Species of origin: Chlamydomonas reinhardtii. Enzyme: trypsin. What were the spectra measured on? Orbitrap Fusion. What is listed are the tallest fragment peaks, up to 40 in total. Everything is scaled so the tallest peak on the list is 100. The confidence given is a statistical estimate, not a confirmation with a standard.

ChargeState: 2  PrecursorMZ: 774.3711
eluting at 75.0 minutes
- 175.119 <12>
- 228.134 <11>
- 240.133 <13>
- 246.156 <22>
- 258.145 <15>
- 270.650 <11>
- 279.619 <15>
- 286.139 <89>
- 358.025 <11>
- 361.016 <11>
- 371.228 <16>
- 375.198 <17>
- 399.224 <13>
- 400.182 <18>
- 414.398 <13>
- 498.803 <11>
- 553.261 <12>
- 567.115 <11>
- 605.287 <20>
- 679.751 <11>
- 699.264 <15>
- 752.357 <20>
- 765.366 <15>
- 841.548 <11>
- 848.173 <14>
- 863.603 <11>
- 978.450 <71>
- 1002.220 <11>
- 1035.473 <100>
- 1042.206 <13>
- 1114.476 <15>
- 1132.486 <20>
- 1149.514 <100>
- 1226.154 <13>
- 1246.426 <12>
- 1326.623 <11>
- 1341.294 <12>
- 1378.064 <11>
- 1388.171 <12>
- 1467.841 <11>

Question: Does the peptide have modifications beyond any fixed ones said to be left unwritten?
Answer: Negative.

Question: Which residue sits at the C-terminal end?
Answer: That is arginine (R).

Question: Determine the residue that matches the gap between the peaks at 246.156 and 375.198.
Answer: With a residue mass of 129.043, glutamate (E) matches the gap of 129.042.

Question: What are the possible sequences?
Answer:
* GDIINGPEFTEEAR | almost certain

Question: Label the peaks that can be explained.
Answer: y1 = 175.119; internal IN = 228.134; y2 = 246.156; a3 = 258.145; b3 = 286.139; a4 = 371.228; y3 = 375.198; b4 = 399.224; b6-NH3 = 553.261; y5 = 605.287; y6 = 752.357; precursor-H2O²⁺ = 765.366; y8 = 978.450; y9 = 1035.473; y10-NH3 = 1132.486; y10 = 1149.514

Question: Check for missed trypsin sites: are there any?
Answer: There are none.